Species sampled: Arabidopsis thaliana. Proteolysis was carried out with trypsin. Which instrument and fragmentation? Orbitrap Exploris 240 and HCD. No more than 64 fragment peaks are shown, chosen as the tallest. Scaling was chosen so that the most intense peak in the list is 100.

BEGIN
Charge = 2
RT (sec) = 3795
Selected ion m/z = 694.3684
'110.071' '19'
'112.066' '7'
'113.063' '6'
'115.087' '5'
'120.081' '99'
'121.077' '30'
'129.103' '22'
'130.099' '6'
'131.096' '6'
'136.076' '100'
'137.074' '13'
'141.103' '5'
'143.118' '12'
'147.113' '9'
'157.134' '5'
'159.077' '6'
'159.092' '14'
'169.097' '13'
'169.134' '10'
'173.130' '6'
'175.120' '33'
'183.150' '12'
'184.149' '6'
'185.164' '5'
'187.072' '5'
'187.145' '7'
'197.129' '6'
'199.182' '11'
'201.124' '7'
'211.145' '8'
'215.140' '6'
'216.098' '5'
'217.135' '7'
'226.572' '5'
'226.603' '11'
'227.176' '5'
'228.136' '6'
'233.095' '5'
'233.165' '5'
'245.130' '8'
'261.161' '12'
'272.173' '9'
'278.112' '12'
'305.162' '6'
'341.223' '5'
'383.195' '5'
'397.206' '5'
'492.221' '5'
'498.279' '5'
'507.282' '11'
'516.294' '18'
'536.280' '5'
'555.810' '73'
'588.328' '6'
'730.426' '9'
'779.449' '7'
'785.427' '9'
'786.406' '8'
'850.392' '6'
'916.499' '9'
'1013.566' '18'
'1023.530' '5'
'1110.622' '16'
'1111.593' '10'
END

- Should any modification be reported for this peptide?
  No modification to report.

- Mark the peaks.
  136.076 → immonium Y
120.081 → immonium F
555.810 → y_9 2+
175.120 → y_1
516.294 → y_4
1013.566 → y_8
1110.622 → y_9
159.092 → immonium W
278.112 → b_2
183.150 → internal-LP-CO
507.282 → y_8 2+
730.426 → y_6
916.499 → y_7
211.145 → internal-LP
245.130 → internal-PF
217.135 → internal-PF-CO
187.145 → internal-TL-CO
197.129 → internal-TL-H2O
215.140 → internal-TL
305.162 → y_2-NH3
498.279 → y_8-H2O 2+

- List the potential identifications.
  YNPPWTLPPFR
Match confidence: 99%

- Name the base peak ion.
  The annotation at m/z 136.076 is immonium Y, which stands for the immonium ion of tyrosine.

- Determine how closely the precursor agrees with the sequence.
  The calculated value is m/z 694.3615, and the resulting error is +9.9 ppm.

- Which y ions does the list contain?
  y1, y4, y6, y7, y8 and y9.

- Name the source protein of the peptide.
  SOUL heme-binding family protein (SOUL-1, F4IRX7), residues 227 to 237; the same sequence is also encoded elsewhere (other genes: 4).